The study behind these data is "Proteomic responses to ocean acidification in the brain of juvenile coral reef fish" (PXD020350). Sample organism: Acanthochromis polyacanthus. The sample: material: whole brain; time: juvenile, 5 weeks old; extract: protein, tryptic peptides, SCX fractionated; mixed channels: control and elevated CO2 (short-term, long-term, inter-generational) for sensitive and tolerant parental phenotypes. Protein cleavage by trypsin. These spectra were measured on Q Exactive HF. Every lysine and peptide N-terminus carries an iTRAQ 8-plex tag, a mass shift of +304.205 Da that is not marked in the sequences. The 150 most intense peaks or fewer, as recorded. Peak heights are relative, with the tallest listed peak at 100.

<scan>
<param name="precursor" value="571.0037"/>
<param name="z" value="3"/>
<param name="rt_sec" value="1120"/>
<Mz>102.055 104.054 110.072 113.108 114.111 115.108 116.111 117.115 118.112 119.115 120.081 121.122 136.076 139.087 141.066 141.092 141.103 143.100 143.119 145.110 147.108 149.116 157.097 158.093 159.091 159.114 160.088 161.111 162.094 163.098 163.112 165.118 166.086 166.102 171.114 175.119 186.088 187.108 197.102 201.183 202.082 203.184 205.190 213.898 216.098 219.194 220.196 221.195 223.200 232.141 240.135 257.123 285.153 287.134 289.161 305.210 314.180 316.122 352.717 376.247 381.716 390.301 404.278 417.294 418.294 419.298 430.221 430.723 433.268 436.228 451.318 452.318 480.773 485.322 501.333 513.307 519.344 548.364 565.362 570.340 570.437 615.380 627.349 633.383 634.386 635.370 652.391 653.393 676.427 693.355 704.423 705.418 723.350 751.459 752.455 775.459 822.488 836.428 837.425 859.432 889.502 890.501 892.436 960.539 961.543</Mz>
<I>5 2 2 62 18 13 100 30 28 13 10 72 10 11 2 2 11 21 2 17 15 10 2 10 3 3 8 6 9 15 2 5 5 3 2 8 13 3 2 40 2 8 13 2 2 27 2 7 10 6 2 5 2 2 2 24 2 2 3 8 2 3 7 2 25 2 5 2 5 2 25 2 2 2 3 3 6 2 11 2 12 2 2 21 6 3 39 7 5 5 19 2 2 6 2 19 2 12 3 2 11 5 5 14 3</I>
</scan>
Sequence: LTNAANAVSNK
Confidence in the match: 99%
Modified residues: only the fixed ones; Protein's organism: Acanthochromis polyacanthus; Residues whose order the peaks leave open: none
Ions assigned: 113.108 -> reporter ion, 114.111 -> reporter ion, 115.108 -> reporter ion, 116.111 -> reporter ion, 117.115 -> reporter ion, 118.112 -> reporter ion, 119.115 -> reporter ion, 121.122 -> reporter ion, 257.123 -> int. NAA, 285.153 -> int. NAV, 287.134 -> int. TNA, 305.210 -> cleaved tag, 390.301 -> a1+, 418.294 -> b1+, 419.298 -> b1+ M+1, 451.318 -> y1+, 452.318 -> y1+ M+1, 501.333 -> b2-H2O+, 519.344 -> b2+, 565.362 -> y2+, 615.380 -> b3-H2O+, 633.383 -> b3+, 634.386 -> b3+ M+1, 635.370 -> y3-NH3+, 652.391 -> y3+, 653.393 -> y3+ M+1, 676.427 -> a4+, 704.423 -> b4+, 751.459 -> y4+, 775.459 -> b5+, 822.488 -> y5+, 889.502 -> b6+, 890.501 -> b6+ M+1, 960.539 -> b7+, 961.543 -> b7+ M+1